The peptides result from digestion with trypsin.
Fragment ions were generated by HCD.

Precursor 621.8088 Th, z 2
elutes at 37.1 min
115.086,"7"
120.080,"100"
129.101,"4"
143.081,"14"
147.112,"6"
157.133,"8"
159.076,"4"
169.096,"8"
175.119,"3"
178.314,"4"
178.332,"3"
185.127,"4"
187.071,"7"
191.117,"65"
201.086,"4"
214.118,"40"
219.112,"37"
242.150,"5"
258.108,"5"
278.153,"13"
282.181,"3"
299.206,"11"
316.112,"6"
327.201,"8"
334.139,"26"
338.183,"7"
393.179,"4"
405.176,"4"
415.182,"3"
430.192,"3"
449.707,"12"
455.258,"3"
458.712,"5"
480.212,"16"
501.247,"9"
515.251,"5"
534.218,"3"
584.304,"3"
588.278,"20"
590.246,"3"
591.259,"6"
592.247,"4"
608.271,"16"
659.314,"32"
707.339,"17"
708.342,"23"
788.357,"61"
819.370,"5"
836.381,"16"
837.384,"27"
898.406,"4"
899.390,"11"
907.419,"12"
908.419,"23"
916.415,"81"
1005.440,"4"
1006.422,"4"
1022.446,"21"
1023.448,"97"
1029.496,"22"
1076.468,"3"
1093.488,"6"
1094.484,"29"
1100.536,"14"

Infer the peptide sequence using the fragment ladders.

In neutral form, the 2+ precursor at m/z 621.8088 has a mass of 1241.603 Da.

The y series goes from the C-terminus, and its starting value is water plus a proton (19.018):
y1 175.119: +156.101 = R
y2 338.183: +163.064 = Y
y3 501.247: +163.064 = Y
y4 588.278: +87.031 = S
y5 659.314: +71.036 = A
y6 788.357: +129.043 = E
y7 916.415: +128.058 = Q
y8 1029.496: +113.081 = L/I
y9 1100.536: +71.040 = A
Spacing between the final y ion and MH+: 142.07 = tentatively A + A

b ions, from the N-terminus, starting at a proton (1.007):
b2 143.081: +142.074 = tentatively A + A
b3 214.118: +71.037 = A
b4 327.201: +113.083 = L/I
b5 455.258: +128.057 = Q
b6 584.304: +129.046 = E

The steps fix (142.074 Da)ALQEASYYR, where a mass stands for residues that they leave open. Mass does not tell L from I, so L stands for either.

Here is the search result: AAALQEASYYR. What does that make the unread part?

AA accounts for the 142.074 gap (calc. 142.074).
The whole peptide comes to 1241.604 Da, against 1241.603 measured.

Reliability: very high, 99%
Annotated peaks:
m/z 916.415: y7
m/z 788.357: y6
m/z 214.118: b3
m/z 659.314: y5
m/z 1029.496: y8
m/z 588.278: y4
m/z 143.081: b2
m/z 1100.536: y9
m/z 449.707: y7-18(2+)
m/z 899.390: y7-17
m/z 299.206: a4
m/z 501.247: y3
m/z 327.201: b4
m/z 115.086: a2
m/z 338.183: y2
m/z 458.712: y7(2+)
m/z 515.251: y8(2+)
m/z 898.406: y7-18
m/z 455.258: b5
m/z 584.304: b6
m/z 175.119: y1
Likely interfering peptide: FADAEVQSDMK [z=2] - y1 147.112, b2 219.112, y2 278.153, b3 334.139, y3 393.179, b4 405.176, y4 480.212, b5 534.218, y5 608.271, y6 707.339, y7 836.381, y8 907.419, y9 1022.446, y10 1093.488